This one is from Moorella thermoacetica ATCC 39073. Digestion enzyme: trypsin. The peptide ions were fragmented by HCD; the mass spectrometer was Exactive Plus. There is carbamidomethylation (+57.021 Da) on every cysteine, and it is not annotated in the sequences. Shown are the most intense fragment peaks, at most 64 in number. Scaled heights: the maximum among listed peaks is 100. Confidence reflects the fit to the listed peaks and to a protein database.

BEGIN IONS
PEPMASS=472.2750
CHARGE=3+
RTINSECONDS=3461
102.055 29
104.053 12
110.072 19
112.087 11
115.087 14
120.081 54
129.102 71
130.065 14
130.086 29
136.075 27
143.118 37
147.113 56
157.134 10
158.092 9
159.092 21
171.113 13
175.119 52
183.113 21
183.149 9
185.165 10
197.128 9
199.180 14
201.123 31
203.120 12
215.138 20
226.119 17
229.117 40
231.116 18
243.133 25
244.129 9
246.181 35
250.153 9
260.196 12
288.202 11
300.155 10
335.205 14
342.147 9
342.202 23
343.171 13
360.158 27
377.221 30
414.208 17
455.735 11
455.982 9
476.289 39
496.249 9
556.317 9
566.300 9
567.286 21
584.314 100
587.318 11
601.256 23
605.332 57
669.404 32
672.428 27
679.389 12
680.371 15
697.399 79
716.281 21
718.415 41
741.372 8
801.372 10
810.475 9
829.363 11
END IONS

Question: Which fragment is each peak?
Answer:
147.113: y1 +K
246.181: y2 +V
377.221: y3 +M
476.289: y4 +V
605.332: y5 +E
718.415: y6 +L
414.208: b3 +QRE
584.314: b5 +IG
697.399: b6 +L
810.475: b7 +L
129.102: y1-H2O
130.086: y1-NH3
587.318: y5-H2O
566.300: b5-H2O
567.286: b5-NH3
679.389: b6-H2O
680.371: b6-NH3
556.317: a5
669.404: a6
300.155: int(EIG)
342.147: int(EVM-H2O)
342.202: int(LEV)
360.158: int(EVM)
102.055: imm E
104.053: imm M
112.087: imm R-NH3

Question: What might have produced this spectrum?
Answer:
  QREIGLLEVMVK: 0.99

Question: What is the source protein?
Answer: 4Fe-4S ferredoxin, iron-sulfur binding protein (Moth_1194, Q2RJ81), residues 1300 to 1311 (other genes whose proteins hold it: 2).

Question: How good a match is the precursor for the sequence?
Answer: Against the calculated m/z of 472.2744, the error is +1.3 ppm.

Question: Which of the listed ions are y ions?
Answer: y1, y2, y3, y4, y5 and y6.

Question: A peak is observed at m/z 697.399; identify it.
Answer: mz=697.399; ion=b6; description=the first 6 residues (QREIGL), charge 1+